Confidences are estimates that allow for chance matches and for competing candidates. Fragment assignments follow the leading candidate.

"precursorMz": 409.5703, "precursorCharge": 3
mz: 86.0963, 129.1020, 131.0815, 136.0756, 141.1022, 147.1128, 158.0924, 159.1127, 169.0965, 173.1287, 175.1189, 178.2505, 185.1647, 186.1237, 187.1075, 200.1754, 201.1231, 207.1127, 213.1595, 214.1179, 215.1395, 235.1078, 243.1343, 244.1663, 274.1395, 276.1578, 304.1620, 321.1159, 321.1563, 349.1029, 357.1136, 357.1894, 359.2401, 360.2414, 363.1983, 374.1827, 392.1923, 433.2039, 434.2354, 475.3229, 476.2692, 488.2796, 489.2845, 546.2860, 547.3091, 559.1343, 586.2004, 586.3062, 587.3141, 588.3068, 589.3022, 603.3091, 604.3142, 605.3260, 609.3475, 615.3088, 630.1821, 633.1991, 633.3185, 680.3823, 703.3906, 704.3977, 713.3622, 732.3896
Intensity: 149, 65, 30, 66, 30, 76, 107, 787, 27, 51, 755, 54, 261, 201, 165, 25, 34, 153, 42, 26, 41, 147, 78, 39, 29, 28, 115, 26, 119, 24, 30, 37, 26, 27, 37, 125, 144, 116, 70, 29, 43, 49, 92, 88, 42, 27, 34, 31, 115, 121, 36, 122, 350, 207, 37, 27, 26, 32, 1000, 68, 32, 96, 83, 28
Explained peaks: [(175.1189, "y1"), (363.1983, "y3"), (434.2354, "y4"), (609.3475, "b7"), (680.3823, "b8"), (476.2692, "b11++"), (158.0924, "y1-NH3"), (86.0963, "Imm-L/I")]
Candidate peptides:
1) AARPAAAALASTR, very high, 98%
Modifications: none; Chemical formula: C51H91N19O16; Calculated monoisotopic mass: 1225.6891 Da; Precursor error: -0.0 ppm; Matched intensity: 18%; Bonds covered: 6 of 12; Precursor neutral mass: 1225.689 Da; Order not shown by the fragments: A1-A7

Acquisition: Recorded for this sample: organism: Saccharomyces cerevisiae. For digestion, trypsin was used. Tandem mass spectra were obtained by HCD.